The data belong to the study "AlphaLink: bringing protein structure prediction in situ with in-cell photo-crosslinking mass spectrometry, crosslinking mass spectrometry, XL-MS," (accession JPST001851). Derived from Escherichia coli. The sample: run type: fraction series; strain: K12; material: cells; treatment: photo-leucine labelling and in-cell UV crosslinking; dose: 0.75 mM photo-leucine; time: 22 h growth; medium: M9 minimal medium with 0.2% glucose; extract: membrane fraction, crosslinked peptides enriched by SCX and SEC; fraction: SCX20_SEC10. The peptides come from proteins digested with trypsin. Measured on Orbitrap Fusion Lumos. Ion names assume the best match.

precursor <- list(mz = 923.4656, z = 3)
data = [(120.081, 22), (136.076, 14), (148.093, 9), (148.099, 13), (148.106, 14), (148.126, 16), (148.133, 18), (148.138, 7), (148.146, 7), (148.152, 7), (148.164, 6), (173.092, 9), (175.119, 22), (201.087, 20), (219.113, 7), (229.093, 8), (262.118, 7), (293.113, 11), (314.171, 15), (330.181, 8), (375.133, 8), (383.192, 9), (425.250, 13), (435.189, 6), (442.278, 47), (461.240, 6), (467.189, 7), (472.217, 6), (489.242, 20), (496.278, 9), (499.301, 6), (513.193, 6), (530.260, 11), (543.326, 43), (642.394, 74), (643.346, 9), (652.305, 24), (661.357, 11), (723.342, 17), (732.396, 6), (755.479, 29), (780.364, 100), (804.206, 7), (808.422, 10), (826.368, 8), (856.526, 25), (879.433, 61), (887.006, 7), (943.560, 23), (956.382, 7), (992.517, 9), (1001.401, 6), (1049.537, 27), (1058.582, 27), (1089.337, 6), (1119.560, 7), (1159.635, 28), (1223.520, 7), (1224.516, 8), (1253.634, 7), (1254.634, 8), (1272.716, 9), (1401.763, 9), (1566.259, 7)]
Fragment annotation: 175.12 = y1 +R; 442.28 = y4 +PGL; 543.33 = y5 +T; 642.39 = y6 +V; 755.48 = y7 +I; 856.53 = y8 +T; 943.56 = y9 +S; 1058.58 = y10 +D; 1159.64 = y11 +T; 1272.72 = y12 +L; 1401.76 = y13 +E; 201.09 = b2 +AE; 314.17 = b3 +I; 461.24 = b4 +F; 661.36 = b6 +SL; 808.42 = b7 +F; 425.25 = y4-NH3; 530.26 = b5-H2O; 643.35 = b6-H2O; 173.09 = a2; 219.11 = internal FA; 229.09 = internal NN; 375.13 = internal NME; 120.08 = F immonium
Sequence: AEIFSLFAENNMELTDSTIVTPGLR (prob. 0.99)
Modified residues: none
Formula: C122H194N30O41S
Precursor error: +0.4 ppm
Intensity explained: 48%
Backbone bonds with an ion: 16 of 24
Species: Escherichia coli
Observed mass: 2767.375 Da
Stretches of unproven order: A1-E2, S5-L6, A8-M12, P22-L24